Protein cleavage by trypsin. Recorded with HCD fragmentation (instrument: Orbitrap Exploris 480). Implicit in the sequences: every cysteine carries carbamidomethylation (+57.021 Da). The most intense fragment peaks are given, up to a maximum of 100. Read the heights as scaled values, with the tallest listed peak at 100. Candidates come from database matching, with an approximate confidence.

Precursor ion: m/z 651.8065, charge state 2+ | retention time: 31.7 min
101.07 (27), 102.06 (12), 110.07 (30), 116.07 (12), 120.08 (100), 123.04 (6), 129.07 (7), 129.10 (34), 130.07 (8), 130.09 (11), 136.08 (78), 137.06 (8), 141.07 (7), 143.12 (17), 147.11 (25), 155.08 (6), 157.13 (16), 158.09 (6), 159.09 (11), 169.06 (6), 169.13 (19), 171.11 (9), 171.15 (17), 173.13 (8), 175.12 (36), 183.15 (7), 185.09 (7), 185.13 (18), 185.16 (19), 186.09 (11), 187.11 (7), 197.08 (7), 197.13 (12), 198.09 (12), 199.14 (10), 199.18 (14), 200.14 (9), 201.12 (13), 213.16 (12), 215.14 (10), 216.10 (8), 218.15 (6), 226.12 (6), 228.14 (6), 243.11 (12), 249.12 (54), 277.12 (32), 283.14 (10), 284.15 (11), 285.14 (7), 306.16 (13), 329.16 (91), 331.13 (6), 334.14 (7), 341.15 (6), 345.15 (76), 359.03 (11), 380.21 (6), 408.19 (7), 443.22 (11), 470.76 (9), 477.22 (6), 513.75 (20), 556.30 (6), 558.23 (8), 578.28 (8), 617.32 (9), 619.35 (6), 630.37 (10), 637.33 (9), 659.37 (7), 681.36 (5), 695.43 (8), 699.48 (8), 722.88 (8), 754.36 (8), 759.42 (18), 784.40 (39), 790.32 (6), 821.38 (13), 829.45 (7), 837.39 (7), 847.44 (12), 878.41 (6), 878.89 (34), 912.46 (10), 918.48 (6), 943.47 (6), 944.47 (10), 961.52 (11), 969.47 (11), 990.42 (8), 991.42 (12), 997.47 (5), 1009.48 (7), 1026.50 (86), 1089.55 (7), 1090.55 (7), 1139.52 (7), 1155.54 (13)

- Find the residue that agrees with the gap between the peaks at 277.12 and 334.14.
  With a residue mass of 57.02, glycine (G) matches the gap of 57.02.

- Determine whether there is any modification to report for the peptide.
  The answer is no.

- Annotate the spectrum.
  y1 (175.12), y2 (306.16), y3 (443.22), y4 (556.30), y6 (784.40), y7 (912.46), y8 (969.47), y9 (1026.50), y9^2 (513.75), y10 (1155.54), y10^2 (578.28), b2 (277.12), b3 (334.14), b9 (997.47), y1-NH3 (158.09), y9-NH3 (1009.48), a2 (249.12), int. GGQ (243.11), imm. Q (101.07), imm. E (102.06), imm. H (110.07), imm. F (120.08)

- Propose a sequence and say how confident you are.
  FEGGQMPLHMR
Confidence in the match: 0.99

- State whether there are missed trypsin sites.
  There are none.

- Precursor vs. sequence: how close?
  The error is -1.9 ppm, given a calculated m/z of 651.8077.

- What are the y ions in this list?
  y1, y2, y3, y4, y6, y7, y8, y9 and y10.